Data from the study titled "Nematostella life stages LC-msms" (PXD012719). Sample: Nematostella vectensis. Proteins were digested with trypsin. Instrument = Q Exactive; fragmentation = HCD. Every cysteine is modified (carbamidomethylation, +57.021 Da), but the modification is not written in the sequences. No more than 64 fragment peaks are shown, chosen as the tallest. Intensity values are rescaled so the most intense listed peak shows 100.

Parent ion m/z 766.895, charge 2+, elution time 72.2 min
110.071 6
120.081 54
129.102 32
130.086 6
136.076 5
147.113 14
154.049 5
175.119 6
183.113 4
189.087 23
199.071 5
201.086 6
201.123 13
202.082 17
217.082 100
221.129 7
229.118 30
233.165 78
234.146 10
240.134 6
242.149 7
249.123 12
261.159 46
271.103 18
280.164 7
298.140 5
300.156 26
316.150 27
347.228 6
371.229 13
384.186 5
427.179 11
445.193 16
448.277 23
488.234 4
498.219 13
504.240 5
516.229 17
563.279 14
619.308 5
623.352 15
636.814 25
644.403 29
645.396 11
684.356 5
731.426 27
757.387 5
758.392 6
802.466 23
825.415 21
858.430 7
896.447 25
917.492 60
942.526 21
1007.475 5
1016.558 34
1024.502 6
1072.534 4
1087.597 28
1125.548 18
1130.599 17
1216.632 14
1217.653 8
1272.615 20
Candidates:
#1 FIFTQASDSFNKK 0.90
Calculated monoisotopic mass: 1531.7671 Da | Share of listed intensity explained: 34% | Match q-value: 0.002
What each peak is: 120.081: F immonium | 129.102: y1-H2O | 130.086: y1-NH3 | 147.113: y1 | 233.165: a2 | 261.159: b2 | 504.240: y9-NH3++ | 563.279: y10++ | 623.352: y5 | 636.814: y11++ | 684.356: y12-H2O++ | 825.415: y7 | 896.447: y8 | 1007.475: y9-NH3 | 1024.502: y9 | 1125.548: y10 | 1272.615: y11